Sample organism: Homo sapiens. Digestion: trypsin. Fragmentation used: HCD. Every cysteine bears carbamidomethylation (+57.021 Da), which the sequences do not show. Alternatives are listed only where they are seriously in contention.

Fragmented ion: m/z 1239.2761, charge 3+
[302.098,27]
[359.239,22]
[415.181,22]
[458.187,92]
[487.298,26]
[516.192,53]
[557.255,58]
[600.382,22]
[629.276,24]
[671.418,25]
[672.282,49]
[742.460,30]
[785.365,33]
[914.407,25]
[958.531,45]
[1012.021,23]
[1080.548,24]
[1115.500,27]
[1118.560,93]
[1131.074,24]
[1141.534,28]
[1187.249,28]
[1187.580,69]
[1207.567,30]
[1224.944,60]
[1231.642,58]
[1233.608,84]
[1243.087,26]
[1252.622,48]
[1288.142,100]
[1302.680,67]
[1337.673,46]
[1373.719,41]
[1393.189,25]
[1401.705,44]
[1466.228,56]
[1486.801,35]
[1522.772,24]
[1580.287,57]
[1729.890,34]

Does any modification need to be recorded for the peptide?
Yes - carbamylation on the N-terminus.

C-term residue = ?
Arginine (R).

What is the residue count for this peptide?
It has 35 residues.

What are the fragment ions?
359.239 is y(3) +AIR, 487.298 is y(4) +Q, 600.382 is y(5) +L, 671.418 is y(6) +A, 742.460 is y(7) +A, 958.531 is y(9) +SE, 1118.560 is y(10) +C, 1231.642 is y(11) +L, 1302.680 is y(12) +A, 1373.719 is y(13) +A, 1486.801 is y(14) +L, 1729.890 is y(17) +GAD, 1012.021 is y(20)^2+ +GHV, 1080.548 is y(21)^2+ +H, 1131.074 is y(22)^2+ +T, 1252.622 is y(24)^2+ +NE, 1288.142 is y(25)^2+ +A, 1337.673 is y(26)^2+ +V, 1401.705 is y(27)^2+ +Q, 1466.228 is y(28)^2+ +E, 1522.772 is y(29)^2+ +L, 1580.287 is y(30)^2+ +D, 458.187 is b(4), 557.255 is b(5) +V, 672.282 is b(6) +D, 785.365 is b(7) +L, 914.407 is b(8) +E, 1141.534 is b(10) +QV, 1115.500 is b(21)^2+, 1207.567 is b(23)^2+ +LA, 1243.087 is b(24)^2+ +A, 1393.189 is y(27)-NH3^2+, 302.098 is ADD internal

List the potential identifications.
[Carbamyl]-LADDVDLEQVANETHGHVGADLAALCSEAALQAIR, probability 99%